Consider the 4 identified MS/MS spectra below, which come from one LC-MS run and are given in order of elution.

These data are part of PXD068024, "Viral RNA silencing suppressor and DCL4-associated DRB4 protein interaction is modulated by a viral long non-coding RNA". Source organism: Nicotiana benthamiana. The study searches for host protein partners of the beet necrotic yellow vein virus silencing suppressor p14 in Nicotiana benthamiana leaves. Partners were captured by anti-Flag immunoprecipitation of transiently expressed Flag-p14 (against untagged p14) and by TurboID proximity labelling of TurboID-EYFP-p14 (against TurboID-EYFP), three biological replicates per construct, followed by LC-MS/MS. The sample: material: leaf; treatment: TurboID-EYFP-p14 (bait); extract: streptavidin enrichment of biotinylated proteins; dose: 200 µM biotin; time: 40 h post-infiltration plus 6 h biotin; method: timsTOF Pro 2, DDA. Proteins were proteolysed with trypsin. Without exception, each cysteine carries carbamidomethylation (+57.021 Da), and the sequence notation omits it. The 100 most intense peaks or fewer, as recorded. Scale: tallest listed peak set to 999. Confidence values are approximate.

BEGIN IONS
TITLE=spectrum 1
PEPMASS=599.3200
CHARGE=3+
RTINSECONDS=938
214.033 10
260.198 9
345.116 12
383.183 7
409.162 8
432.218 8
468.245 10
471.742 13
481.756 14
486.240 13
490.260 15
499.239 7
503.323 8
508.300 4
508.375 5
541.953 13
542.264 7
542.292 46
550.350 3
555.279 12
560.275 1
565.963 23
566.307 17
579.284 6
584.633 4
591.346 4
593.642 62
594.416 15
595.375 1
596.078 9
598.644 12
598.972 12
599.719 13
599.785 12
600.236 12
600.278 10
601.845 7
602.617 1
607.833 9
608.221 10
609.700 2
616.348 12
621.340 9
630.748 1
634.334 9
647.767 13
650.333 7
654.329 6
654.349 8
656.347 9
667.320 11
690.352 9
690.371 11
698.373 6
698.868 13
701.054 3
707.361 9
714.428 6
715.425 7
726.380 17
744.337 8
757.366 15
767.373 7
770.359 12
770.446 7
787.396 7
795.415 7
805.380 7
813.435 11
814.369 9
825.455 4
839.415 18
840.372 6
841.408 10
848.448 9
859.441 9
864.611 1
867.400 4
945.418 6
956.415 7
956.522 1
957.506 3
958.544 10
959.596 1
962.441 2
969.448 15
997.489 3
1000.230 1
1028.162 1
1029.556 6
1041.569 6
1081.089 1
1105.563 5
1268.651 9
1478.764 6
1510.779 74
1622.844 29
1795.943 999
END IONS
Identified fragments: 468.245 [y_4] | 555.279 [y_5] | 593.642 [p-NH3+++] | 621.340 [b_12++] | 634.334 [y_12++] | 654.349 [y_6] | 656.347 [b_13-NH3++] | 698.373 [y_13++] | 707.361 [y_7-H2O] | 714.428 [b_7] | 969.448 [y_9] | 1510.779 [y_14] | 1795.943 [p]
Proposed sequence: TALDKGKLEDAVSYGTK
Reliability: 90%
Elemental formula: C78H130N20O28

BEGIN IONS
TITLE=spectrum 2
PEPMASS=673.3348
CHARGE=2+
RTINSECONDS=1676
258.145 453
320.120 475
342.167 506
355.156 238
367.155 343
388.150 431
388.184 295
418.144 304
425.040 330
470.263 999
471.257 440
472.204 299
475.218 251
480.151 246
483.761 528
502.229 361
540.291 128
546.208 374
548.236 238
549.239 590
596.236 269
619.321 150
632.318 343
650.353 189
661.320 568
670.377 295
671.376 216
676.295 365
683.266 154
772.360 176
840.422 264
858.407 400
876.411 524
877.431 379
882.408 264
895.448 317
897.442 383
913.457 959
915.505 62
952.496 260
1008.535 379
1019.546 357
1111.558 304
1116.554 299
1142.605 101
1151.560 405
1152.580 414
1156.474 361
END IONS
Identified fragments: 258.145 [y_2-H2O] | 470.263 [y_4] | 472.204 [internal DLDQ] | 548.236 [b_5] | 670.377 [y_6] | 671.376 [y_6 isotope] | 676.295 [b_6] | 772.360 [b_7-NH3] | 858.407 [b_8-H2O] | 876.411 [b_8] | 895.448 [y_8-H2O] | 913.457 [y_8] | 1008.535 [y_9-H2O]
Proposed sequence: GFDLDQISPPEK
Reliability: 90%
Elemental formula: C60H92N14O21

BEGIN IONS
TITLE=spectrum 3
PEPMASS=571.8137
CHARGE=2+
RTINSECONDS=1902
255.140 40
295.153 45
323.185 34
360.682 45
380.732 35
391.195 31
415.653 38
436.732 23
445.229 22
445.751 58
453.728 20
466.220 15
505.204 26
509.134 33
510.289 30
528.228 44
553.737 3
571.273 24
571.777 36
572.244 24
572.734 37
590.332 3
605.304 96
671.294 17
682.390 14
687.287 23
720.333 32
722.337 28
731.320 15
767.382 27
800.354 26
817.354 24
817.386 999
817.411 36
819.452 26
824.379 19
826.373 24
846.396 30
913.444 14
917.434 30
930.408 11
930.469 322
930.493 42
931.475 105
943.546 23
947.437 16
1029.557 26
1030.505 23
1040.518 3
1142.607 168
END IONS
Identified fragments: 605.304 [y_5] | 720.333 [y_6] | 800.354 [y_7-NH3] | 817.386 [y_7] | 913.444 [y_8-NH3] | 930.469 [y_8] | 931.475 [y_8 isotope]
Proposed sequence: IVIPDGMELR
Reliability: 99%
Elemental formula: C50H87N13O15S

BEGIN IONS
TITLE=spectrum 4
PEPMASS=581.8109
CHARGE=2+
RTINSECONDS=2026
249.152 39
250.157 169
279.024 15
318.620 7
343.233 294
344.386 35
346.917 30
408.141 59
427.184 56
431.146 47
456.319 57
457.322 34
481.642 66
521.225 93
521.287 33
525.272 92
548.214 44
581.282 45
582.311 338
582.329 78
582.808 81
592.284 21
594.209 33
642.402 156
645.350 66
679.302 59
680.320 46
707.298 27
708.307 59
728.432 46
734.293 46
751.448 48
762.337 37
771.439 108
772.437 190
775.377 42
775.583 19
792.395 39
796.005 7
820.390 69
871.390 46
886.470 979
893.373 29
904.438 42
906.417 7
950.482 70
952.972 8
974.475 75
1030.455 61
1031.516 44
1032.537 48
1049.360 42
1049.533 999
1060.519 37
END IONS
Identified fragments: 343.233 [y_3] | 408.141 [internal YDE] | 456.319 [y_4] | 457.322 [y_4 isotope] | 521.225 [b_4] | 525.272 [y_8++] | 642.402 [y_5] | 707.298 [b_5] | 771.439 [y_6] | 792.395 [a_6] | 820.390 [b_6] | 886.470 [y_7] | 1031.516 [y_8-H2O] | 1049.533 [y_8]
Proposed sequence: IYDEWLPVK
Reliability: 99%
Elemental formula: C57H83N11O15